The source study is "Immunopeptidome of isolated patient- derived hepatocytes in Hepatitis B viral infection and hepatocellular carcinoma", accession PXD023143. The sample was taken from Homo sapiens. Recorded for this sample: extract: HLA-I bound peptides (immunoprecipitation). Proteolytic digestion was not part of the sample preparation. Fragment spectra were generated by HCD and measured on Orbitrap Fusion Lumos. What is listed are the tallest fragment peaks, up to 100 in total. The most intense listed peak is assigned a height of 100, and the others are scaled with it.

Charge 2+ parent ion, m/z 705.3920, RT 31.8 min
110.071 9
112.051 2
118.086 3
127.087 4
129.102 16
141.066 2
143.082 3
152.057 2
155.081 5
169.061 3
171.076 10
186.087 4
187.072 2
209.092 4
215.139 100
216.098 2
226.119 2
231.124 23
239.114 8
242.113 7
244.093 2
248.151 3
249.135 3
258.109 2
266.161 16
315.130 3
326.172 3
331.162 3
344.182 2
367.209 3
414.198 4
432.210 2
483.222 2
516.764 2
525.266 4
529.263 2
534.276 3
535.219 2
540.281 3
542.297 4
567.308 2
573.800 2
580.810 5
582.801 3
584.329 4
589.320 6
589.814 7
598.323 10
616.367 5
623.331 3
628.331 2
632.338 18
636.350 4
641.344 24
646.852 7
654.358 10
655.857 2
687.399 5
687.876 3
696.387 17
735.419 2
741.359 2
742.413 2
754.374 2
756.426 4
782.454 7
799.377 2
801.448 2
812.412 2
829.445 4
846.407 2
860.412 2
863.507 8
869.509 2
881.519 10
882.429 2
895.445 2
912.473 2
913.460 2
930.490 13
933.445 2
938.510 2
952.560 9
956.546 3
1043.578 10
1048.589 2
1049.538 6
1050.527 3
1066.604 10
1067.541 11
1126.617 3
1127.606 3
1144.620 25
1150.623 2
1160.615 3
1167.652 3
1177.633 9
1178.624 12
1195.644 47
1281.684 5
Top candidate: KHTSSLKVANEPV
How sure: near certain, 99%
PTMs: none | Formula: C61H104N18O20 | Theoretical neutral mass: 1408.7674 Da | Precursor mass error: +1.4 ppm | Matched intensity: 67% | Backbone bonds with an ion: 12 of 12 | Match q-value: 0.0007 | Stretches of unproven order: none
Peak assignments: 215.139 y2, 1195.644 b11, 1144.620 y11, 641.344 y12++, 632.338 y12-H2O++, 696.387 p-H2O++, 266.161 b2, 1178.624 b11-NH3, 598.323 b11++, 1066.604 b10, 1043.578 y10, 654.358 b6, 881.519 b8, 1177.633 b11-H2O, 110.071 imm(H), 952.560 b9, 239.114 int(HT), 863.507 b8-H2O, 646.852 b12++, 782.454 b7, 589.814 b11-NH3++, 589.320 b11-H2O++, 1281.684 y12, 756.426 y7, 414.198 int(VANE), 186.087 int(AN), 636.350 b6-H2O, 1126.617 y11-H2O, 367.209 b3, 249.135 b2-NH3, 118.086 y1, 1127.606 y11-NH3, 1167.652 a11, 326.172 y3-H2O, 315.130 int(ANE), 956.546 y9, 248.151 b2-H2O, 628.331 y6, 344.182 y3, 1048.589 b10-H2O, 529.263 y5, 869.509 y8, 244.093 int(NE), 216.098 int(NE-CO)